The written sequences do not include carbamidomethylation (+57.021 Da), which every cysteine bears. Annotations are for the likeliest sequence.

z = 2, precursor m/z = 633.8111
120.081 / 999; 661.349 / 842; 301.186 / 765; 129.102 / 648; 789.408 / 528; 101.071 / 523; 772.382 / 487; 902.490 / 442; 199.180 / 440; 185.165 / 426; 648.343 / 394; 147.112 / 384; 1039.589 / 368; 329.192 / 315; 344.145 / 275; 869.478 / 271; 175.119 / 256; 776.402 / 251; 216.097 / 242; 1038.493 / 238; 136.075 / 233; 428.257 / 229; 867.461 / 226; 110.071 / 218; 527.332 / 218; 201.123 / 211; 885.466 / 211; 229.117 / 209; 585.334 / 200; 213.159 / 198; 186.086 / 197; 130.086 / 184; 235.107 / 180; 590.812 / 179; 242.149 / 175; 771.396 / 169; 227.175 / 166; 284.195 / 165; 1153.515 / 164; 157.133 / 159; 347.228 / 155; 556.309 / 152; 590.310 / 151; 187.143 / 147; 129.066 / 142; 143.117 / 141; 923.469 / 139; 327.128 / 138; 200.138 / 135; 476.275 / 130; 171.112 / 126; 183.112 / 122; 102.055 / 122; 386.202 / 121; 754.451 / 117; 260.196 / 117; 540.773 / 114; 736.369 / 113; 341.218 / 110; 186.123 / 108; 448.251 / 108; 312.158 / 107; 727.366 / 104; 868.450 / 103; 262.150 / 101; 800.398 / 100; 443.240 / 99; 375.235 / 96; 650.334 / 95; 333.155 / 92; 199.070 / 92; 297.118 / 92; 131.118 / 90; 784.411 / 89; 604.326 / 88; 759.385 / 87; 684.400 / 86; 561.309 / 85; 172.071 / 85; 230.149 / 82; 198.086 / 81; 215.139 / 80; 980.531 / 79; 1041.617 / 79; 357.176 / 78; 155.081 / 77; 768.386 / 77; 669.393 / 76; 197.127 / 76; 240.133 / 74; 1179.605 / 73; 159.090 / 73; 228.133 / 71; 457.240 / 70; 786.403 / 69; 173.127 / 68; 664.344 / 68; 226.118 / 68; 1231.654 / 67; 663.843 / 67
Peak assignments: {"y1": 175.119, "y2": 262.150, "y3": 375.235, "y4": 561.309, "y5": 648.343, "y6": 776.402, "y7": 923.469, "y8": 1038.493, "y9": 1153.515, "b2": 229.117, "b3": 344.145, "y6-NH3": 759.385, "a2": 201.123, "imm. Q": 101.071, "imm. F": 120.081, "imm. W": 159.090}
Ranking:
1. LDDFQSWLSR: firm, 99%
Chemical formula: C57H83N15O18 | Precursor error: +2.8 ppm | Bond coverage: 9 of 9 | Observed mass: 1265.608 Da | Specificity: one end was not made by the enzyme

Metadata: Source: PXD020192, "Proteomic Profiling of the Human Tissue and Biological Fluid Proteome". The sample material stems from Homo sapiens. Conditions of this sample: material: frontal cortex; clinical group: normal. Enzymatic digestion was performed using trypsin. MS instrument: Q Exactive HF | fragmentation: HCD.